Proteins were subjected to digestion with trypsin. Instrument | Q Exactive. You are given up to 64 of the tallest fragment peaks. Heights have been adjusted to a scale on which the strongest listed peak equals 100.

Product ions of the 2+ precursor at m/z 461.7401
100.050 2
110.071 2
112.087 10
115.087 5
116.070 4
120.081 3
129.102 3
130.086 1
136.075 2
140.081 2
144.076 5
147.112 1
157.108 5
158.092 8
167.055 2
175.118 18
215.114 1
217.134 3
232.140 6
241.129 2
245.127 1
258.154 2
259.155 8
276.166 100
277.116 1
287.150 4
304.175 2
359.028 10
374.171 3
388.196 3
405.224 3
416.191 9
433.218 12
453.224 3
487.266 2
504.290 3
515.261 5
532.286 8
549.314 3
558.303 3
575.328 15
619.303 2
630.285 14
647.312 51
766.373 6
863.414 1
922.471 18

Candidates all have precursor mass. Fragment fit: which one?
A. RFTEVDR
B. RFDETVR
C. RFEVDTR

Option C, RFEVDTR. Series b and y, matched ions: 5 for A, 4 for B and 8 for C.

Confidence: 99%
Annotation: y2 (276.166); b5 (647.312); y1 (175.118); precursor (922.471); b5-NH3 (630.285); b3 (433.218); R-NH3 immonium (112.087); b3-NH3 (416.191); y1-NH3 (158.092); b4 (532.286); y6 (766.373); y1-H2O (157.108); b4-NH3 (515.261); b2-NH3 (287.150); a3 (405.224); F immonium (120.081); precursor-NH3^2+ (453.224); a4 (504.290); y5 (619.303); b2 (304.175); y2-H2O (258.154); int. FE (277.116)